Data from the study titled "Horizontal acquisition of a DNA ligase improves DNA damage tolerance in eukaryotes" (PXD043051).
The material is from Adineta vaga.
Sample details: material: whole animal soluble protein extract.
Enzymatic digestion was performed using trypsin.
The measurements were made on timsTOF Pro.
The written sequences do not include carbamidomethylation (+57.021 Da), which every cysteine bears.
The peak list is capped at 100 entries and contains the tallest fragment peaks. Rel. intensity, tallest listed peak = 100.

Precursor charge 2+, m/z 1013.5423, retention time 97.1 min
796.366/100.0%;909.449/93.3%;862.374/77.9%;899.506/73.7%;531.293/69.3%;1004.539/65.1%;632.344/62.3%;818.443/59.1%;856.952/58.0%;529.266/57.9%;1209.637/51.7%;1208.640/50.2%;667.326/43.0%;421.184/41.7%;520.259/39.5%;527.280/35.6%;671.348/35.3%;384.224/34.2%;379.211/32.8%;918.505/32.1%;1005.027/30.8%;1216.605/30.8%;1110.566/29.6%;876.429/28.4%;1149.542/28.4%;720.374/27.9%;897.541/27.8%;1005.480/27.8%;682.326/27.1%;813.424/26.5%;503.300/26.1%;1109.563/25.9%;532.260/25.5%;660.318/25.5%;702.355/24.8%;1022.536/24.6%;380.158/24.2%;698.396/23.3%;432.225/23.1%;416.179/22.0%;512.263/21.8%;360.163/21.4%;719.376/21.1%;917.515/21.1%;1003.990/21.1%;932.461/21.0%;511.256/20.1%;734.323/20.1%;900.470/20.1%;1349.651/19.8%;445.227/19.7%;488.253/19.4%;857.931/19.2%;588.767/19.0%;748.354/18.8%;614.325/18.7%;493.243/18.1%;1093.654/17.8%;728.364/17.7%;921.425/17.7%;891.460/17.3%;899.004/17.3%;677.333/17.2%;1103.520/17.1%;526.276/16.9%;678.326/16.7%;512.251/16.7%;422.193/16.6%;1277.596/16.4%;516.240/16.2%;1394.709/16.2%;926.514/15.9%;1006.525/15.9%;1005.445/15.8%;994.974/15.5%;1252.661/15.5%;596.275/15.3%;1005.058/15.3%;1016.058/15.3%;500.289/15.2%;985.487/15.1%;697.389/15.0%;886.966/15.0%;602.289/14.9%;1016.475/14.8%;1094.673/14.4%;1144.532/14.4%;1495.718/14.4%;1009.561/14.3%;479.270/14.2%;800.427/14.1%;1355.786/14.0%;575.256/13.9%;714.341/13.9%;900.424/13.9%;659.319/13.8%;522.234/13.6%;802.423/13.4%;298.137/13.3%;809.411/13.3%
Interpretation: VGVQFTSVVSLIEFVNCK - secure
Formula: C92H148N22O27S
Matched intensity: 42%
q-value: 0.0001
From protein: C-CAP/cofactor C-like domain-containing protein (XAT740_LOCUS9961, A0A814C497)
Precursor neutral mass: 2025.070 Da
Labelled peaks: 421.184 (y3); 520.259 (y4); 667.326 (y5); 796.366 (y6); 909.449 (y7); 1022.536 (y8); 1109.563 (y9); 1208.640 (y10); 1394.709 (y12); 384.224 (b4); 531.293 (b5); 632.344 (b6); 719.376 (b7); 818.443 (b8); 917.515 (b9); 1004.539 (b10); 813.424 (y14-NH3 2+); 614.325 (b6-H2O); 702.355 (b7-NH3); 800.427 (b8-H2O); 899.506 (b9-H2O); 900.470 (b9-NH3); 503.300 (a5); 1005.027 (precursor-NH3 2+); 432.225 (int. GVQF); 1110.566 (y9 13C); 1209.637 (y10 13C)